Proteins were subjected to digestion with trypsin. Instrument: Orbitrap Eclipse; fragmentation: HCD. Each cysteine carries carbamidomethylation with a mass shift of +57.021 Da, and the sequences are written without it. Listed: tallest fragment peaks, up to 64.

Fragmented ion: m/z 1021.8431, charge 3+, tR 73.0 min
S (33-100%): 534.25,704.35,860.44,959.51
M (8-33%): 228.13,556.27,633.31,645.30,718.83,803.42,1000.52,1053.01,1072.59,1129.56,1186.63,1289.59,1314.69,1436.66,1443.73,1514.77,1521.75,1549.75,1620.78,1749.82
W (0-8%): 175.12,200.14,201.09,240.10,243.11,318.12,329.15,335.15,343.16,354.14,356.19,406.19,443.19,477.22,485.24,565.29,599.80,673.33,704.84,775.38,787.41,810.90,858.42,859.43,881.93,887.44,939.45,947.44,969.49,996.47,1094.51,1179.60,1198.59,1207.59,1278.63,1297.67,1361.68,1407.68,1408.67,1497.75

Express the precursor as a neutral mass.
Evaluating 3 × (m/z − 1.00728) gives 3062.507 Da.

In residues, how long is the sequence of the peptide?
It has 27 residues.

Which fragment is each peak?
175.12 = y1, 335.15 = y2, 406.19 = y3, 477.22 = y4, 534.25 = y5, 633.31 = y6, 704.35 = y7, 803.42 = y8, 860.44 = y9, 959.51 = y10, 1072.59 = y11, 1186.63 = y12, 1314.69 = y13, 1443.73 = y14, 1514.77 = y15, 228.13 = b2, 343.16 = b3, 887.44 = b7, 1000.52 = b8, 1129.56 = b9, 565.29 = b9++, 1289.59 = b10, 645.30 = b10++, 1436.66 = b11, 718.83 = b11++, 1549.75 = b12, 775.38 = b12++, 1620.78 = b13, 810.90 = b13++, 1749.82 = b14, 939.45 = b15++, 996.47 = b16++, 1053.01 = b17++, 318.12 = y2-NH3, 1297.67 = y13-NH3, 1497.75 = y15-NH3, 1207.59 = b21-NH3++, 200.14 = a2, 1408.67 = a11, 1521.75 = a12, 201.09 = int AE, 243.11 = int QN, 329.15 = int AEQ, 356.19 = int QNL, 443.19 = int AEQN, 485.24 = int EQNL, 787.41 = int PQRYIE

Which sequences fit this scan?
{"NLDPQRYIECFIAEQNLVGVAVGAACR": "confident, 99%"}

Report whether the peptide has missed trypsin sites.
The enzyme failed to cut after R6, giving a count of 1.

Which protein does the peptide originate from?
transketolase (Tkt, Q9VHN7), residues 357 to 383.

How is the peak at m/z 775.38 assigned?
The signal at m/z 775.38 is annotated b12++: the first 12 residues (NLDPQRYIECFI), charge 2+.